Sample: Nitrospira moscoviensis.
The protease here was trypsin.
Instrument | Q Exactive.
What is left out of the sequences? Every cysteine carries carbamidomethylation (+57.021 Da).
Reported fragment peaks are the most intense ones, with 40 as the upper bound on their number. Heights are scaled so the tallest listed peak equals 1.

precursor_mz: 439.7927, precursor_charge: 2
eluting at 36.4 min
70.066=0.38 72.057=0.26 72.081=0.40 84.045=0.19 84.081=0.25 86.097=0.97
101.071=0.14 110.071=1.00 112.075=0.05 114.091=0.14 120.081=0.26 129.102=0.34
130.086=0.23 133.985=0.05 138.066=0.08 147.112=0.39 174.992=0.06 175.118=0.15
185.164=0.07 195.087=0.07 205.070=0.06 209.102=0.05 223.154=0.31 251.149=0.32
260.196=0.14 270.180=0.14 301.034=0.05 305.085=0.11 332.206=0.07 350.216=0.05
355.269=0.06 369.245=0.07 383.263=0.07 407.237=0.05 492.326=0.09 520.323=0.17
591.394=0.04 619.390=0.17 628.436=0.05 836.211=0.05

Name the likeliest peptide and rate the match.
HLVGLVLK
Confidence in the match: very strong

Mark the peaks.
ion	m/z
y1	147.112
y2	260.196
y6	628.436
b2	251.149
b3	350.216
b4	407.237
b5	520.323
b6	619.390
y1-H2O	129.102
y1-NH3	130.086
b3-H2O	332.206
a2	223.154
a5	492.326
a6	591.394
internal-LVG	270.180
internal-VGLV	369.245
internal-LVGL	383.263
Imm-V	72.081
Imm-K-NH3	84.081
Imm-L/I	86.097
Imm-H	110.071

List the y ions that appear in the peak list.
y1, y2 and y6.

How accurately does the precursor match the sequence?
m/z calculated: 439.7947. Resulting error: -4.6 ppm.